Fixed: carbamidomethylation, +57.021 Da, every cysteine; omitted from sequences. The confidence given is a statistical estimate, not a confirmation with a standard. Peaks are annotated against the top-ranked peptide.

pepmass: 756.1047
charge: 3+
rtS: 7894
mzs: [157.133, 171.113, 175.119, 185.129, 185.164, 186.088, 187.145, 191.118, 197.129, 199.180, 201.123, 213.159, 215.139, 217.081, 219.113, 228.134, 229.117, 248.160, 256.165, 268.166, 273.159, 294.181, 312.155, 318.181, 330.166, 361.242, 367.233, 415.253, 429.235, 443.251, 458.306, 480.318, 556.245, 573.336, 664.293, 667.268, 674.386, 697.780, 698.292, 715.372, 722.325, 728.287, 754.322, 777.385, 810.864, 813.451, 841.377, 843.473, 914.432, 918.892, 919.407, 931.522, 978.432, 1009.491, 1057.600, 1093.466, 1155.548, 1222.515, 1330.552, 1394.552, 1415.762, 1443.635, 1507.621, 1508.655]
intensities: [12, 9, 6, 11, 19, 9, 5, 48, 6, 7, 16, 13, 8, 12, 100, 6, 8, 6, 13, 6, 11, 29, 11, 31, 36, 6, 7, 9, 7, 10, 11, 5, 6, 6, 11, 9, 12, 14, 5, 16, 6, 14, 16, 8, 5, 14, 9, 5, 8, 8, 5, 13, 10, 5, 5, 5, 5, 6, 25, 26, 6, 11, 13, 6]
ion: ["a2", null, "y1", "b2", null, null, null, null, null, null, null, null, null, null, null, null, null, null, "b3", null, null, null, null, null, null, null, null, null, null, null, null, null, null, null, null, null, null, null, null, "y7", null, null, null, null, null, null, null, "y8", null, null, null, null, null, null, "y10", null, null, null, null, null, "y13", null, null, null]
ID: AIAILQQIGW(+15.99)VTLKPGTDAVR
Confidence in the match: 0.35
Lower-ranked matches: something else 0.65
Observed mass: 2265.292 Da

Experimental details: Organism(s): Cupriavidus metallidurans CH34. Conditions of this sample: medium: Tris-buffered mineral salt medium with sodium gluconate. Proteins were cut into peptides with trypsin. Acquired on Orbitrap Exploris 480 with HCD.